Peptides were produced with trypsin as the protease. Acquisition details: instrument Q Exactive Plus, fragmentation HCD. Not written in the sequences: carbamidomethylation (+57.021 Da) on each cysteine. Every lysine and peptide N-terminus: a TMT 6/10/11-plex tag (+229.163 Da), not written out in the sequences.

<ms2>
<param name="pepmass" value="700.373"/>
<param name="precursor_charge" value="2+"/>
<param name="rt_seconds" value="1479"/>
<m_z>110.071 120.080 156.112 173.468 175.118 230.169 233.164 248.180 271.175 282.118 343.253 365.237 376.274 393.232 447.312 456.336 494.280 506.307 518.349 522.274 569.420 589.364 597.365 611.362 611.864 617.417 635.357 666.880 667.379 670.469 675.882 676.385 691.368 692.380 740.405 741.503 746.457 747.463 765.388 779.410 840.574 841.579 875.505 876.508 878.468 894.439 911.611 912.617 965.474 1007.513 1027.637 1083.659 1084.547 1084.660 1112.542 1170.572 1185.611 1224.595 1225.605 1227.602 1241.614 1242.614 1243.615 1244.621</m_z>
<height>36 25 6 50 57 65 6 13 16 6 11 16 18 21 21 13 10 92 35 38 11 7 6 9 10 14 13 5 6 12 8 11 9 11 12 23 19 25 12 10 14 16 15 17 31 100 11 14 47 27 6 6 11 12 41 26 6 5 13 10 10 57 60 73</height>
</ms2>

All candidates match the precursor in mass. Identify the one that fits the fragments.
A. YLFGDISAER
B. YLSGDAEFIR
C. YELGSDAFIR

Result: C, YELGSDAFIR. Match counts for b and y ions: 4 for A, 8 for B and 13 for C.

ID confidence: 99%
What each peak is:
b6+	894.439
y4+	506.307
cleaved tag	230.169
y1+	175.118
b7+	965.474
b8+	1112.542
b2+	522.274
y8+	878.468
y9+	1007.513
imm F	120.080
b1+	393.232
a1+	365.237
y2-NH3+	271.175
b3+	635.357
y7+	765.388
b4+	692.380
a8+	1084.547
a2+	494.280
b5+	779.410
p-H2O++	691.368